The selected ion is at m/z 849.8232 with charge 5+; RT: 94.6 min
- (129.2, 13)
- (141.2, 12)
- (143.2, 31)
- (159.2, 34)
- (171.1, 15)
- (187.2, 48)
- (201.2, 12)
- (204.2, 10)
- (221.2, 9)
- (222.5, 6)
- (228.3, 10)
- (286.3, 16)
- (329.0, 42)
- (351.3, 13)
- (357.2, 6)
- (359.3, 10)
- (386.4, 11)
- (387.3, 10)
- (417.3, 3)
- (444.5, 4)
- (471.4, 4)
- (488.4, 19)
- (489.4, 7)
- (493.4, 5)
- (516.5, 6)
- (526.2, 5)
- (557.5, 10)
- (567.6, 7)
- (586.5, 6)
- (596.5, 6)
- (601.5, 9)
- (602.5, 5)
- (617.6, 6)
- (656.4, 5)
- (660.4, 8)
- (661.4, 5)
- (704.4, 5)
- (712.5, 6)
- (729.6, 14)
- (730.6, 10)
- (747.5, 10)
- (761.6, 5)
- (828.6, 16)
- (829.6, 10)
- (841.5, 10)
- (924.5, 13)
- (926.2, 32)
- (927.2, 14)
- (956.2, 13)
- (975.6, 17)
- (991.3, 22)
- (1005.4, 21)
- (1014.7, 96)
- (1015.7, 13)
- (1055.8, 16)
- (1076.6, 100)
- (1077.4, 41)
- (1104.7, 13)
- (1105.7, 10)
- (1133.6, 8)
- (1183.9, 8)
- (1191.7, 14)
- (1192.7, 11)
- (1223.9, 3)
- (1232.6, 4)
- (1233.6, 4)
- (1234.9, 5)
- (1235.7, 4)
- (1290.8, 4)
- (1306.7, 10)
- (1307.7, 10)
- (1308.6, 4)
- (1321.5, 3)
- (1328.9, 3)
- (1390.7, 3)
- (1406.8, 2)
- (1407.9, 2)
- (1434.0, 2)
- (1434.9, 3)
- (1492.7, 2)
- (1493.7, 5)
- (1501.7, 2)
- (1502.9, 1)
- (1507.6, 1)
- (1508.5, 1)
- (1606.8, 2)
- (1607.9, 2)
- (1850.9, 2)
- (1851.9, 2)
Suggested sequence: GEVTFEDVKQVFGQTTIHQHIPFNWDSEFVQLHFGK (prob. 99%)
Mods: none; Molecular formula: C197H282N50O56; Mass error: +1.0 ppm; Matched intensity: 39%; Bonds covered: 20 of 35; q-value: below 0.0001; Neutral mass: 4244.080 Da; Order not shown by the fragments: G1-E2, T4-Q10, G13-T15, T16-I17, H18-I21, P22-F23, G35-K36
Peak identities:
- b2, 187.2
- imm. W, 159.2
- y15++, 926.2
- y25+++, 1005.4
- y4, 488.4
- y8, 975.6
- y7, 828.6
- b3, 286.3
- y6, 729.6
- y10, 1191.7
- y24+++, 956.2
- y3, 351.3
- y1-H2O, 129.2
- y9, 1104.7
- y10 iso1, 1192.7
- y7 iso1, 829.6
- y11, 1306.7
- y2, 204.2
- y11 iso1, 1307.7
- a4, 359.3
- y5, 601.5
- y19++, 1183.9
- b10, 1133.6
- b10++, 567.6
- y4 iso1, 489.4
- b5-H2O, 516.5
- y10++, 596.5
- y6-NH3, 712.5
- y4-NH3, 471.4
- y21++, 1290.8
- y24++, 1434.0
- y12, 1492.7
- y13 iso1, 1607.9
- y13, 1606.8

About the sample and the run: Sample source (organism): Homo sapiens. Conditions of this sample: strain: HEK; material: cell lysate; extract: GFP-Trap immunoprecipitation, on-bead trypsin/LysC digest; time: 2 days after transfection. Proteolysis was carried out with trypsin. The instrument was Orbitrap Fusion, and the fragmentation method was HCD. Fragments were measured at unit resolution, so match them within 0.5 m/z.